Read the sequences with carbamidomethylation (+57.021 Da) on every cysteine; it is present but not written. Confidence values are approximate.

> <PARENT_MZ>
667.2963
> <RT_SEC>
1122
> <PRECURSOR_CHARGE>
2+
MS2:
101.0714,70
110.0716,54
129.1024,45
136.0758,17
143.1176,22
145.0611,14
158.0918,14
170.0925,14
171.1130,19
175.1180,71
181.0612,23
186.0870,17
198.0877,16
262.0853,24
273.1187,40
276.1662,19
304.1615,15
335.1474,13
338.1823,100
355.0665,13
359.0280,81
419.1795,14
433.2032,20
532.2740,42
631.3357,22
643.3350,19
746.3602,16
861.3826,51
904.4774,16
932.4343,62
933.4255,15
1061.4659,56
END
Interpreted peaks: y1 +R 175.1180, y2 +E 304.1615, y3 +E 433.2032, y4 +V 532.2740, y5 +V 631.3357, y6 +D 746.3602, y7 +D 861.3826, y8 +A 932.4343, y9 +E 1061.4659, b2 +SG 145.0611, b3 +Q 273.1187, y1-NH3 158.0918, int GQ 186.0870, Q immonium 101.0714
Match: SGQEADDVVEER (99%)
Modified residues: none | Calculated mass: 1332.5794 Da | Error: -1.0 ppm | Intensity explained: 49% | Backbone bonds with an ion: 10 of 11 | Protein match: AMP-binding protein (MXAN_6636, Q1CXX0) | Location: 506-517 | Residues the ladder does not order: S1-G2

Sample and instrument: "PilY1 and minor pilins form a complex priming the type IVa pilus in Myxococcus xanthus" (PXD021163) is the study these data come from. The sample derives from Myxococcus xanthus DK 1622. Sample details: strain: DK1622 derivative. The proteins underwent trypsin digestion. Analysis was carried out on Q Exactive.